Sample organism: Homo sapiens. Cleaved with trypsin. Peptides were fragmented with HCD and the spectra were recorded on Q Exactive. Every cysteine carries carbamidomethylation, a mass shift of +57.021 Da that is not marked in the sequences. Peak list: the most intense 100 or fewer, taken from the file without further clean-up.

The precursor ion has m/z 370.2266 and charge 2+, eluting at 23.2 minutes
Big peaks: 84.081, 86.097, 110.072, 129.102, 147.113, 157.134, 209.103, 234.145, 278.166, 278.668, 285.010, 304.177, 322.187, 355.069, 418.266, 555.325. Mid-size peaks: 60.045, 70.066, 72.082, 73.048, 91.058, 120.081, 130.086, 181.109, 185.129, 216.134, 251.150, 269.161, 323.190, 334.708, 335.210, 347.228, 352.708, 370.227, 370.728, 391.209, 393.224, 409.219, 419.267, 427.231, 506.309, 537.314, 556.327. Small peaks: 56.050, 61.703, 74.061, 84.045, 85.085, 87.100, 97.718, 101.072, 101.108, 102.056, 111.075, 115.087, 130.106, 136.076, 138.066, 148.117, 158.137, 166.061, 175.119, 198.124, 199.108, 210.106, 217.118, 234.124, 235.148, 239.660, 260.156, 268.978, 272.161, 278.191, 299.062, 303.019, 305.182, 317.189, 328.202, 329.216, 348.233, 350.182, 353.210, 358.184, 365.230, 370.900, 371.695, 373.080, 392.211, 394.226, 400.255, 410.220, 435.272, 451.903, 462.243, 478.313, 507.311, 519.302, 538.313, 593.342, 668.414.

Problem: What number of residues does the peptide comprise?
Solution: It contains 7 residues.

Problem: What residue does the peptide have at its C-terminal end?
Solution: K, lysine.

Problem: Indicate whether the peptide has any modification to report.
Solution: Negative.

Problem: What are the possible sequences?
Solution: ALHALSK, probability 99%

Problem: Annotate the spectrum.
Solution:
Imm-S: 60.045
Imm-K-17: 84.081
Imm-K-17 M+1: 85.085
Imm-L/I: 86.097
Imm-L/I M+1: 87.100
Imm-K: 101.108
Imm-H: 110.072
Imm-H M+1: 111.075
y1-18: 129.102
y1-17: 130.086
y1-18 M+1: 130.106
y1: 147.113
y1 M+1: 148.117
a2: 157.134
a2 M+1: 158.137
internal HA-28: 181.109
b2: 185.129
internal HA: 209.103
internal HA M+1: 210.106
y2-18: 216.134
y2-17: 217.118
y2: 234.145
y2 M+1: 235.148
internal LH: 251.150
y5-18^2: 269.161
internal ALS: 272.161
y5^2: 278.166
y5^2 M+1: 278.668
b3-18: 304.177
b3-18 M+1: 305.182
b3: 322.187
b3 M+1: 323.190
y3-18: 329.216
y6^2: 334.708
y6^2 M+1: 335.210
y3: 347.228
y3 M+1: 348.233
a4: 365.230
precursor^2: 370.227
precursor^2 M+1: 370.728
b4: 393.224
b4 M+1: 394.226
y4-18: 400.255
internal HALS: 409.219
internal HALS M+1: 410.220
y4: 418.266
y4 M+1: 419.267
internal LHAL: 435.272
a5: 478.313
b5: 506.309
b5 M+1: 507.311
y5-18: 537.314
y5-18 M+1: 538.313
y5: 555.325
y5 M+1: 556.327
b6: 593.342
y6: 668.414

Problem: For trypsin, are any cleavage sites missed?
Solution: There are none.

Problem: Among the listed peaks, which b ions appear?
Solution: b2, b3, b4, b5 and b6.